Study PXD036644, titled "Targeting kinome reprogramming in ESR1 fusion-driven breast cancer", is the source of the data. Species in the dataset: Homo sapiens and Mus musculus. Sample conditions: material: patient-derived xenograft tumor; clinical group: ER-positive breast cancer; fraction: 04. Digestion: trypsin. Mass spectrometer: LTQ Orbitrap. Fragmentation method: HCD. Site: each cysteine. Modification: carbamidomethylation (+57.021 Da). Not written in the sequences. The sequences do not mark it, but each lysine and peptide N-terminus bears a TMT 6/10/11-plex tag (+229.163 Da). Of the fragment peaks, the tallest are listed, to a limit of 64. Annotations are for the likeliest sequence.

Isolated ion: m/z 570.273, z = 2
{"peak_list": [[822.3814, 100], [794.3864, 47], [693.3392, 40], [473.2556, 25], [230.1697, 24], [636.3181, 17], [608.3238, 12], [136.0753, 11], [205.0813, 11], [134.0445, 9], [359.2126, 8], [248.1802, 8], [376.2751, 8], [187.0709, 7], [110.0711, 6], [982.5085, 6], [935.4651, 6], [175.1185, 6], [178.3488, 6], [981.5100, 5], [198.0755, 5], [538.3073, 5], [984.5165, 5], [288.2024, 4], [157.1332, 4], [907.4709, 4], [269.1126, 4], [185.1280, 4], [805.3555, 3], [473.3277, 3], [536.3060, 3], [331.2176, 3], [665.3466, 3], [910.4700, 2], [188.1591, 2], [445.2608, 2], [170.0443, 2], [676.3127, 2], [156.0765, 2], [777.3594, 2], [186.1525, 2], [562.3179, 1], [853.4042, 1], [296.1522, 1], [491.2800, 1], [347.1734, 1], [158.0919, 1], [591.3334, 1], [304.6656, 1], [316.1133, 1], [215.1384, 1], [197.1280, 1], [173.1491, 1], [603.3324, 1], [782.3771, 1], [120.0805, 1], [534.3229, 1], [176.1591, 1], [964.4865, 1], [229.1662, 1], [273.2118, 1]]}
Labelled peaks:
134.0445  y1
136.0753  Y immonium
157.1332  internal LA-CO
185.1280  internal LA
187.0709  y2-H2O
205.0813  y2
230.1697  tag ion
331.2176  a1
359.2126  b1
445.2608  a2
473.2556  b2
608.3238  a3
636.3181  b3
665.3466  a4
676.3127  b4-NH3
693.3392  b4
794.3864  a5
805.3555  b5-NH3
822.3814  b5
907.4709  a6
935.4651  b6
Peptide candidates:
  ENYGELAD (prob. 0.99)
Elemental formula: C46[13C]4H75N10[15N]O19; Monoisotopic mass: 1138.5345 Da; Bonds covered: 7 of 7; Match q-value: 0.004; Protein: Albumin (Alb, P07724); Observed mass: 1138.531 Da; Termini: one end was not made by the enzyme; Residues the ladder does not order: none